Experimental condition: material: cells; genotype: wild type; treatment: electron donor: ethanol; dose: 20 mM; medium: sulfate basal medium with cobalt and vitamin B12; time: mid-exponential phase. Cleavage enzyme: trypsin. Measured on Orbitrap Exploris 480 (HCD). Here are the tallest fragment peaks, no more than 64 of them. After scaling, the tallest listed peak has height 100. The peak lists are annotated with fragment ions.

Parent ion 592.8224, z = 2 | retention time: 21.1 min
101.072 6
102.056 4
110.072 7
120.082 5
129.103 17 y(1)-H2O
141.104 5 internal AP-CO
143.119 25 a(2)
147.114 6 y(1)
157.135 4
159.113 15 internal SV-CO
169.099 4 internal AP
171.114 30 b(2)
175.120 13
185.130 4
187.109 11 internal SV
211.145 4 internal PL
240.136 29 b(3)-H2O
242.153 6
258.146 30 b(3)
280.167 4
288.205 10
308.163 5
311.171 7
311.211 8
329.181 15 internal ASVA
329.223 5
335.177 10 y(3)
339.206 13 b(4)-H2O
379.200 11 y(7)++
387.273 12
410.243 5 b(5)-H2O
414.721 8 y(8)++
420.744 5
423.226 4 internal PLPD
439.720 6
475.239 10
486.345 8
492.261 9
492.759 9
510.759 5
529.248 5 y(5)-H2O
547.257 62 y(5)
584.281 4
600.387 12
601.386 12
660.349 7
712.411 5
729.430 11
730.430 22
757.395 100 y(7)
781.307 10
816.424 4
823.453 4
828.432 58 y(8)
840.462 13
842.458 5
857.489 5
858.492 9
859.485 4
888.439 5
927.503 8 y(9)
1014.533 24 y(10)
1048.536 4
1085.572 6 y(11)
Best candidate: VASVAPLPDGMK
Confidence in the match: 99%
Modifications: none | Formula: C52H89N13O16S | Precursor mass error: +2.7 ppm | Intensity explained: 64% | Bonds covered: 8 of 11 | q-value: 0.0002 | Source protein: Lipoprotein (C3Y92_01110, A0A4P6HQ20) | Position in protein: 53-64 | Precursor neutral mass: 1183.630 Da